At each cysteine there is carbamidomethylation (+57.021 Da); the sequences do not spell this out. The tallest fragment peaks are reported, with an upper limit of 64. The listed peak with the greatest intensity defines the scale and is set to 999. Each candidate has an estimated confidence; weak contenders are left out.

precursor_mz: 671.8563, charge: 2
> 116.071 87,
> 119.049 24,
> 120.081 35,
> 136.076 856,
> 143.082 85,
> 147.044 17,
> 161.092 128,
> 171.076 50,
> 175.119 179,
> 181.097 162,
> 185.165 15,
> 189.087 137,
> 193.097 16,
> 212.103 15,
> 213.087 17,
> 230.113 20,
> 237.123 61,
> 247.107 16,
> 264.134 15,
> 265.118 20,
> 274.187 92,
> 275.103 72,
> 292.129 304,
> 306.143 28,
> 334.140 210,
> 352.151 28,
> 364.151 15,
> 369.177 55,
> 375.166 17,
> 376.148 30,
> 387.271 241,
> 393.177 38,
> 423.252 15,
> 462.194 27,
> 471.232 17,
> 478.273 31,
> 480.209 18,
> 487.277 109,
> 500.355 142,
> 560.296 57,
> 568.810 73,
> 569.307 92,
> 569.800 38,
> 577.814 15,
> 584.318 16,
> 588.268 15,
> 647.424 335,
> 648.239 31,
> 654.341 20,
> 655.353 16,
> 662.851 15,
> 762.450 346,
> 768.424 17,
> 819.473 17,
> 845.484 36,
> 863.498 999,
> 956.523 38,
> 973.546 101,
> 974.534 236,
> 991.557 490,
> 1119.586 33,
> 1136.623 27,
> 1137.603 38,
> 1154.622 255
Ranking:
1) STYQTDFILVR, firm, 99%
Mods: none
Intensity explained: 86%
Cleavages seen: 9 of 10
Measured neutral mass: 1341.698 Da
Interpreted peaks: 120.081 [imm(F)], 136.076 [imm(Y)], 161.092 [a2], 171.076 [b2-H2O], 175.119 [y1], 189.087 [b2], 212.103 [int QT-H2O], 230.113 [int QT], 237.123 [int TY-CO], 247.107 [int TY-H2O], 264.134 [int YQ-CO], 265.118 [int TY], 274.187 [y2], 292.129 [int YQ], 334.140 [b3-H2O], 352.151 [b3], 364.151 [int TDF], 375.166 [int TYQ-H2O], 387.271 [y3], 393.177 [int TYQ], 423.252 [y7-H2O++], 462.194 [b4-H2O], 480.209 [b4], 487.277 [y8-H2O++], 500.355 [y4], 568.810 [y9-H2O++], 569.307 [y9-H2O++ M+1], 577.814 [y9++], 647.424 [y5], 662.851 [prec-H2O++], 762.450 [y6], 845.484 [y7-H2O], 863.498 [y7], 973.546 [y8-H2O], 974.534 [y8-NH3], 991.557 [y8], 1137.603 [y9-NH3], 1154.622 [y9]

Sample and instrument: The sample under study is from Homo sapiens. These are HCD spectra.